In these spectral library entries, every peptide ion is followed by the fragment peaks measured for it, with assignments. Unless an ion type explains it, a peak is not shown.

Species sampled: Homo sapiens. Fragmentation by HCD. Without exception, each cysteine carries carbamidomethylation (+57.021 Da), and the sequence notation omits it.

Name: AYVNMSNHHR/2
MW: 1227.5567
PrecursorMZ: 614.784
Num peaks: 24
110.072 35 imm(H)
112.086 28 imm(R-NH3)
136.075 426 imm(Y)
175.118 423 y1
207.112 862 a2
214.118 63 VN internal
235.107 781 b2
312.177 255 y2
334.175 98 b3
377.183 40 YVN internal
391.177 53 y6++
439.690 56 y7-NH3++
448.199 320 y7++
449.233 93 y3
489.221 61 y8-NH3++
497.735 430 y8++
563.278 58 y4
579.262 221 b5
650.310 624 y5
781.350 406 y6
878.368 228 y7-NH3
895.392 999 y7
977.426 58 y8-NH3
994.463 635 y8
Probability correct: 0.99

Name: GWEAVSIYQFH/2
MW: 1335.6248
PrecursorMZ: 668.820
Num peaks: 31
110.072 71 imm(H)
120.082 86 imm(F)
136.076 66 imm(Y)
156.078 276 y1
159.092 133 imm(W)
201.088 92 EA internal
201.124 50 SI internal
216.115 475 a2
244.110 999 b2
285.134 60 y2-H2O
292.131 188 YQ internal
303.147 378 y2
373.153 355 b3
387.169 43 WEA internal
405.215 41 IYQ internal
413.195 82 y3-H2O
414.176 95 y3-NH3
431.207 121 y3
439.199 49 YQF internal
444.189 260 b4
492.248 76 SIYQ internal
515.264 53 a5
543.259 70 b5
594.271 404 y4
707.354 111 y5
776.380 43 y6-H2O
794.390 641 y6
893.455 228 y7
964.497 217 y8
1075.523 43 y9-H2O
1093.540 137 y9
Probability correct: 0.90

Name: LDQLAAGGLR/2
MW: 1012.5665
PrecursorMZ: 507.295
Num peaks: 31
129.067 12 AG internal
157.134 25 LA-CO internal
158.093 32 y1-NH3
175.120 114 y1
185.129 26 LA internal
201.125 132 a2
214.156 54 QL-CO internal
229.119 148 b2
242.151 31 QL internal
244.094 124 DQ internal
271.177 31 y2-NH3
328.199 24 y3-NH3
329.184 31 a3
339.169 37 b3-H2O
340.153 35 b3-NH3
345.225 42 y3
357.179 327 b3
385.226 48 y4-NH3
402.248 274 y4
428.216 29 DQLA internal
442.268 13 a4
456.259 26 y5-NH3
470.263 27 b4
473.286 464 y5
527.297 28 y6-NH3
544.324 999 y6
657.409 507 y7
768.442 90 y8-NH3
785.467 192 y8
883.470 37 y9-NH3
900.496 203 y9
Probability correct: 0.99